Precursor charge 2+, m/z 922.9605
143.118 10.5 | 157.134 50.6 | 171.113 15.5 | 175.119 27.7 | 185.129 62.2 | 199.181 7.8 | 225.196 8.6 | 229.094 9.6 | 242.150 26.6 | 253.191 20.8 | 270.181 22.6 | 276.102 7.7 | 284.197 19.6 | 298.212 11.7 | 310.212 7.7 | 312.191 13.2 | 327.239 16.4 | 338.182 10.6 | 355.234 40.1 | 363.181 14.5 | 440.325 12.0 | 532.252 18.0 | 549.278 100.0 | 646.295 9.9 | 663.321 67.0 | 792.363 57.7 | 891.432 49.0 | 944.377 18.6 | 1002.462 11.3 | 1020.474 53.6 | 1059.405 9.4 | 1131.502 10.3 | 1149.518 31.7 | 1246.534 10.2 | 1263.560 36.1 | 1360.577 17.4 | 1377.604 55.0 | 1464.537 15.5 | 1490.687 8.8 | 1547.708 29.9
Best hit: ALLGLNNEEVENPNYR (secure, 99%)
Modifications: none | Calculated monoisotopic mass: 1843.9064 Da | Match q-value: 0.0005 | Observed mass: 1843.906 Da | Stretches of unproven order: A1-L2, P13-N14
Annotated peaks: {"175.119": "y1", "338.182": "y2", "549.278": "y4", "663.321": "y5", "792.363": "y6", "891.432": "y7", "1020.474": "y8", "1149.518": "y9", "1263.560": "y10", "1377.604": "y11", "1490.687": "y12", "1547.708": "y13", "185.129": "b2", "298.212": "b3", "355.234": "b4", "532.252": "y4-NH3", "646.295": "y5-NH3", "1002.462": "y8-H2O", "1131.502": "y9-H2O", "1246.534": "y10-NH3", "1360.577": "y11-NH3", "157.134": "a2", "327.239": "a4", "143.118": "int LG-CO", "171.113": "int LG", "229.094": "int NN", "284.197": "int LLG"}

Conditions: Organisms in this study: Spodoptera frugiperda and Trichoplusia ni. Experimental condition: strain: Sf21; material: cells; extract: tryptic peptides, high pH reversed-phase prefractionated; method: MaxQuant Andromeda peak list, HCD FTMS. Protein cleavage by trypsin. Where isotope peaks gave a fragment's charge, it was converted to its singly charged m/z.